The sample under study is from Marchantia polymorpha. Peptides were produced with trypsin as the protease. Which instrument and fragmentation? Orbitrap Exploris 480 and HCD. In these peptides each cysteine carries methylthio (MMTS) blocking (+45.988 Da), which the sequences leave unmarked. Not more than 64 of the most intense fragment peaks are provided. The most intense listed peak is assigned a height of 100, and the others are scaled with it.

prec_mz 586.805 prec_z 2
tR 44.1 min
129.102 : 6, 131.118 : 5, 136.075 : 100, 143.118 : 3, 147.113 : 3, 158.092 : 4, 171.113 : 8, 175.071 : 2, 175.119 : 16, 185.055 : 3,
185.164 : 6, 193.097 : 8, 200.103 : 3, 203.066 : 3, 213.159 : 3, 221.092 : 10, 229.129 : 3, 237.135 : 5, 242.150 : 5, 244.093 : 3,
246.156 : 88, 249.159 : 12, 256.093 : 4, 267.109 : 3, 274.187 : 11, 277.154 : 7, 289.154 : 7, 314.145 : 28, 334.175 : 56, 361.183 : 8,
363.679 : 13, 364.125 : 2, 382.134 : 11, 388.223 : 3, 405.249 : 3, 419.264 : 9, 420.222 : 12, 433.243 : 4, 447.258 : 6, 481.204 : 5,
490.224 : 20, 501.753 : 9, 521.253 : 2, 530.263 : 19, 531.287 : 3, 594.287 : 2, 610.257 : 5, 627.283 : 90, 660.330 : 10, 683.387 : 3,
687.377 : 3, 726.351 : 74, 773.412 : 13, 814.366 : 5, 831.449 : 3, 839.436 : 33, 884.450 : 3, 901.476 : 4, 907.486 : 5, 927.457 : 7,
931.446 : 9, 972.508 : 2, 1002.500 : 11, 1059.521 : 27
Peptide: IGYLVHEDAR [99%]
Modifications: none | Elemental formula: C52H81N15O16 | Calculated monoisotopic mass: 1171.5986 Da | Cleavages seen: 9 of 9 | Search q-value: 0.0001
Annotated peaks: {"imm Y": 136.075, "a2+": 143.118, "y1-NH3+": 158.092, "b2+": 171.113, "y1+": 175.119, "int. LV-CO": 185.164, "int. GY-CO": 193.097, "int. LV": 213.159, "int. GY": 221.092, "y2-NH3+": 229.129, "int. VH": 237.135, "y2+": 246.156, "int. YL-CO": 249.159, "int. HE": 267.109, "int. YL": 277.154, "y5++": 314.145, "b3+": 334.175, "y3+": 361.183, "y6++": 363.679, "int. HED-H2O": 364.125, "int. HED": 382.134, "a4+": 419.264, "y7++": 420.222, "int. GYLV": 433.243, "b4+": 447.258, "int. VHED": 481.204, "y4+": 490.224, "y8++": 501.753, "y9-H2O++": 521.253, "y9++": 530.263, "y5-NH3+": 610.257, "y5+": 627.283, "b6+": 683.387, "y6+": 726.351, "y7+": 839.436, "b8+": 927.457, "y8+": 1002.500, "y9+": 1059.521}